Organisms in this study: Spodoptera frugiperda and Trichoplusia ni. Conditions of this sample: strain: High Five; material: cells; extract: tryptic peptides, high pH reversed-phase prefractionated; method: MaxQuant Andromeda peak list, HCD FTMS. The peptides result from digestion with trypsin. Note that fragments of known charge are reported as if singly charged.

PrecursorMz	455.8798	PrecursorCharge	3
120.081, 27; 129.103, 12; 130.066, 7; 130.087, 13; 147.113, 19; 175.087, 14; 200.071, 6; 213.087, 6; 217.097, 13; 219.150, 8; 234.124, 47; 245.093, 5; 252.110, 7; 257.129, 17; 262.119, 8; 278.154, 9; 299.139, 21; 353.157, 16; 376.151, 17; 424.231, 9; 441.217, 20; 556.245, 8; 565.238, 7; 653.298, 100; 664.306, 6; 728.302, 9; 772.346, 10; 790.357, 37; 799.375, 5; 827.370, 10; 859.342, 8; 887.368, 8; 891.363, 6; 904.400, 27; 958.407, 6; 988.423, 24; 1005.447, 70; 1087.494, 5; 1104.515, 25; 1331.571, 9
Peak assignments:
653.298 → y5+
1005.447 → y8+
234.124 → a2+
790.357 → y6+
120.081 → Imm-F
904.400 → y7+
1104.515 → y9+
988.423 → y8-NH3+
441.217 → y3+
147.113 → y1+
376.151 → int PDY
353.157 → int TNH
130.087 → y1-NH3+
129.103 → y1-H2O+
772.346 → y6-H2O+
278.154 → y2+
262.119 → b2+
556.245 → y4+
887.368 → y7-NH3+
252.110 → int NH
213.087 → int PD
245.093 → b2-NH3+
1087.494 → y9-NH3+
Rank 1: NFVTNHPDYMK
Assignment confidence: firm
Runners-up: nothing close
Modified residues: none
Chemical formula: C61H88N16O18S
Monoisotopic mass: 1364.6183 Da
Error: -0.5 ppm
Share of listed intensity explained: 77%
Protein: Glutamate--cysteine ligase (LOC113492726, A0A7E5VCZ2)
Organism: Trichoplusia ni
Precursor neutral mass: 1364.618 Da
Residues the ladder does not order: N1-F2